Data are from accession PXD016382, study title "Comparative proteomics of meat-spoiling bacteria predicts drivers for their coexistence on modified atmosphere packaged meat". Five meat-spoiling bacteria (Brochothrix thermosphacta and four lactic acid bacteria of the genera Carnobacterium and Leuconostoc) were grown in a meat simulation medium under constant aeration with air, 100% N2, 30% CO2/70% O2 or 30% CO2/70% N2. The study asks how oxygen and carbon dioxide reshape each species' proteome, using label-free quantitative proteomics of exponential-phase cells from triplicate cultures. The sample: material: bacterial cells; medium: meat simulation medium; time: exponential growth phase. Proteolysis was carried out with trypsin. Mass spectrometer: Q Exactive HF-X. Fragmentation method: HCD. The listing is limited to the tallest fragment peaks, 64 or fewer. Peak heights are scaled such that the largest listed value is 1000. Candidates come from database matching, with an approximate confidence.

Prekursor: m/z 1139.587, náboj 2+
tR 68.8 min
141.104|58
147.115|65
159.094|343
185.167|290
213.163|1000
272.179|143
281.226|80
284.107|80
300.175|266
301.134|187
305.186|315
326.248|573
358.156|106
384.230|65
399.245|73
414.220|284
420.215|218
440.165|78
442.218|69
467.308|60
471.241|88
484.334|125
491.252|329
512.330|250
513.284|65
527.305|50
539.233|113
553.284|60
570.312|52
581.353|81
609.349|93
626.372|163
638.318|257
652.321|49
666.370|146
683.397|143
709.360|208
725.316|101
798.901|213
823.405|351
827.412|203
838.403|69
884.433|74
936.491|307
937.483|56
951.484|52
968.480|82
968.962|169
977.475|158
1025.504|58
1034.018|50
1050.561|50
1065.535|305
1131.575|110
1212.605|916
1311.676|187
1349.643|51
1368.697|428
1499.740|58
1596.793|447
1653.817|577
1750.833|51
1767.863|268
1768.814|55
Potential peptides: not identified
Observed mass: 2277.159 Da